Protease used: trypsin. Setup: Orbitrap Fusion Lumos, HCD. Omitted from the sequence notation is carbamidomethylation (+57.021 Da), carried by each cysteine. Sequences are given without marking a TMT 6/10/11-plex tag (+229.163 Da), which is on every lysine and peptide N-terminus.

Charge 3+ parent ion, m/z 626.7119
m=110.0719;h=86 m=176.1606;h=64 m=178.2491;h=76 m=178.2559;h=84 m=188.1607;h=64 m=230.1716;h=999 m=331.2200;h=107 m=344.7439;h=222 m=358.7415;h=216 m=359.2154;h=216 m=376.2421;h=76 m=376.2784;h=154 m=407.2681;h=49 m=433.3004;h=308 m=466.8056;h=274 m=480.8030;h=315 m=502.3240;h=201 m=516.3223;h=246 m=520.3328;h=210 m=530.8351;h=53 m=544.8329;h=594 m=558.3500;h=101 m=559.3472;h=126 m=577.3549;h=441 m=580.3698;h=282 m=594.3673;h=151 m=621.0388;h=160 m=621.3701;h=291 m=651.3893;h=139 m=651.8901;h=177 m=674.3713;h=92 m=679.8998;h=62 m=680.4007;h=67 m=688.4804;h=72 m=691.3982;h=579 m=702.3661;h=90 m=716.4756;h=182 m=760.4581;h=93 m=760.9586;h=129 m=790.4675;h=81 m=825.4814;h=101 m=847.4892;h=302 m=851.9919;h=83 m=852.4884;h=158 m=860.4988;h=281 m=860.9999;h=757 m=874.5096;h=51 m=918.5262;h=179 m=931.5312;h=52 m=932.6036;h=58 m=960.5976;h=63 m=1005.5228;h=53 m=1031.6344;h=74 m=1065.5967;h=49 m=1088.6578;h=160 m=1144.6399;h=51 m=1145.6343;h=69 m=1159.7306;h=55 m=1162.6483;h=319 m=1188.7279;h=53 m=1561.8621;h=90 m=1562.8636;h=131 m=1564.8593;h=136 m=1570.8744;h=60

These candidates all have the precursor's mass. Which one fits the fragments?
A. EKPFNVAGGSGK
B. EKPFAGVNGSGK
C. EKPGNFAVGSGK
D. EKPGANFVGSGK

Answer: B
Matched b and y ion counts: 16 for A, 24 for B, 13 for C and 13 for D.

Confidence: secure
Ion assignments: 376.28: y1; 433.30: y2; 520.33: y3; 577.35: y4; 691.40: y5; 790.47: y6; 847.49: y7; 918.53: y8; 1065.60: y9; 1162.65: y10; 760.46: y11^2; 359.22: b1; 716.48: b2; 358.74: b2^2; 407.27: b3^2; 960.60: b4; 480.80: b4^2; 1031.63: b5; 516.32: b5^2; 1088.66: b6; 544.83: b6^2; 594.37: b7^2; 651.39: b8^2; 679.90: b9^2; 502.32: y3-H2O; 559.35: y4-H2O; 674.37: y5-NH3; 1144.64: y10-H2O; 331.22: a1; 688.48: a2; 932.60: a4; 621.04: p-NH3^3; 230.17: cleaved tag; 621.37: p-NH3^3 iso1; 651.89: b8^2 iso1; 680.40: b9^2 iso1; 760.96: y11^2 iso1; 1145.63: y10-H2O iso1